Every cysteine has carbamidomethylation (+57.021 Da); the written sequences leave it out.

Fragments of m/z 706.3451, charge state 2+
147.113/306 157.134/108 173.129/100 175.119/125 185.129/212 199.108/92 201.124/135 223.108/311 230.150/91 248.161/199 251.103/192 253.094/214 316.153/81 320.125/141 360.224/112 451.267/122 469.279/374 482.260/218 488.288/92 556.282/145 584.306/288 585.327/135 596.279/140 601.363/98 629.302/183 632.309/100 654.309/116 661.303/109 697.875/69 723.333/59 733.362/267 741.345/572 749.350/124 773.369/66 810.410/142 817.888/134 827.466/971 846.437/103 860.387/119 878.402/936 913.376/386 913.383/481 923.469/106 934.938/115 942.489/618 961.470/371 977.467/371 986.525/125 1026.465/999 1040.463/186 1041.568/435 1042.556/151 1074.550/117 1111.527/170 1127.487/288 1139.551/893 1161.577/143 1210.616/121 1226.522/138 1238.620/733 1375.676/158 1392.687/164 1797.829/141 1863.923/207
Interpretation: SYSLDITNTNQR
Estimated confidence: 90%
Modifications: none; Molecular formula: C58H94N18O23; Bond coverage: 7 of 11; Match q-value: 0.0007; Protein match: SAC domain-containing protein (SMACR_01583, A0A8S9A2D9); Residues: 130-141; Protein's organism: Sordaria macrospora; Precursor neutral mass: 1410.676 Da; Order not fixed by the main ion series: S1-Y2, N8-Q11
Annotation: 175.119 [y1] | 632.309 [y5] | 733.362 [y6] | 846.437 [y7] | 961.470 [y8] | 1074.550 [y9] | 1161.577 [y10] | 251.103 [b2] | 654.309 [y11-NH3(2+)] | 320.125 [b3-H2O] | 977.467 [b9-H2O] | 223.108 [a2]

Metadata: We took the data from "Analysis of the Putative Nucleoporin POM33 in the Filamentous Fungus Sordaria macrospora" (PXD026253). Source species: Sordaria macrospora. The sample: material: mycelium; medium: biomalt maize medium (BMM), liquid; time: 3 days growth; extract: anti-TagRFP-T pulldown, in-gel tryptic digest. Proteins were digested with trypsin. Note that the instrument was Q Exactive HF. Fragment m/z values are singly charged equivalents where a charge could be assigned, and as recorded otherwise.